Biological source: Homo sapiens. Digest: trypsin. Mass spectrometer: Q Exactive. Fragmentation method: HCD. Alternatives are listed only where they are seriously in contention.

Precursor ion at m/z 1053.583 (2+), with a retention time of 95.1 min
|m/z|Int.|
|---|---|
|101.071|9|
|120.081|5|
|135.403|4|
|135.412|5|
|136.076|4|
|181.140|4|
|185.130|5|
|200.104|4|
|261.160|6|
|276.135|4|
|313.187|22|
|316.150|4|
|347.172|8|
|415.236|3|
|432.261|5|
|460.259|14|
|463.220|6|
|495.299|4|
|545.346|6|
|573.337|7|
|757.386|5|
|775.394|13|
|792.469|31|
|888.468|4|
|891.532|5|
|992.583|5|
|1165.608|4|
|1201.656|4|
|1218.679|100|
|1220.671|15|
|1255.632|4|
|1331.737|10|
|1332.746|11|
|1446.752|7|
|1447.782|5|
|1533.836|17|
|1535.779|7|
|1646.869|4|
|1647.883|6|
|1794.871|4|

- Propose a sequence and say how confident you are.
  IAQFLSDIPETVPLSTVNR(+6) - very high, 99%

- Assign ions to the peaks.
  y1 181.140
y4 495.299
y7 792.469
y8 891.532
y9 992.583
y11 1218.679
y12 1331.737
y14 1533.836
b2 185.130
b3 313.187
b4 460.259
b5 573.337
b7 775.394
b8 888.468
y11-17 1201.656
b7-18 757.386
a4 432.261
a5 545.346
int(AQ) 200.104
int(FL) 261.160
int(QF) 276.135
int(LSD) 316.150
int(AQF) 347.172
int(FLSD) 463.220
imm. Q 101.071
imm. F 120.081
y12 iso1 1332.746

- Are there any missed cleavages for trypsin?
  Missed sites: 0.